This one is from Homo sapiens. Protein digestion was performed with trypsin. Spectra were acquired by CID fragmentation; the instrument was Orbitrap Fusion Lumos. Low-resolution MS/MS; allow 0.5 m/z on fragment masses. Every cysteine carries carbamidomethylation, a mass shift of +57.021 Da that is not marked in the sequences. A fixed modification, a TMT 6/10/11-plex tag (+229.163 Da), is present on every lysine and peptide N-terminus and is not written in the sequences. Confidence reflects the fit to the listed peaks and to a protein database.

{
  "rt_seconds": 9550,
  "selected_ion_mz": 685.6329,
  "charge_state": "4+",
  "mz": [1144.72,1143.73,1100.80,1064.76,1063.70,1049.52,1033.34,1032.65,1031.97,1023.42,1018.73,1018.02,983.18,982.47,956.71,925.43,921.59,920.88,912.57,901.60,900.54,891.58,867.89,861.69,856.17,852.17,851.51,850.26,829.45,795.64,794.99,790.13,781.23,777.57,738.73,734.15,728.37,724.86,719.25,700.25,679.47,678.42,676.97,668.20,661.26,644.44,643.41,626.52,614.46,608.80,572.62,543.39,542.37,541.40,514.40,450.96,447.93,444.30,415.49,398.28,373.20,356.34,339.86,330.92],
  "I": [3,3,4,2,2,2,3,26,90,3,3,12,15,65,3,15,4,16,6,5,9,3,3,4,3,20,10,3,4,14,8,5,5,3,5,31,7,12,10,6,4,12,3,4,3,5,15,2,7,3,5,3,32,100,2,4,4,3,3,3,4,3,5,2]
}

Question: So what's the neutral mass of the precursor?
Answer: 2738.502 Da, which is the difference m/z − 1.00728 multiplied by 4.

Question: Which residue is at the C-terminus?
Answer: Arginine, R.

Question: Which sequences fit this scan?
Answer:
* GNLEWAPPRPQIIFNVHPAPTR - firm, 99%

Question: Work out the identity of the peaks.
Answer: 444.30 y4; 514.40 b3; 541.40 y5; 542.37 y5 isotope; 643.41 b4; 644.44 b4 isotope; 678.42 y6; 679.47 y6 isotope; 734.15 b17+++; 777.57 y7; 794.99 b12++; 829.45 b5; 851.51 b13++; 891.58 y8; 900.54 b6; 901.60 b6 isotope; 920.88 y16++; 925.43 b14++; 982.47 b15++; 1031.97 b16++

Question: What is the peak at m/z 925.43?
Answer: The peak at m/z 925.43 is assigned to b14++, which represents the first 14 residues (GNLEWAPPRPQIIF), charge 2+.

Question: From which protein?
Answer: Run domain Beclin-1-interacting and cysteine-rich domain-containing protein (RUBCN, Q92622), residues 689 to 710.

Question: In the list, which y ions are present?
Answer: y4, y5, y6, y7, y8 and y16.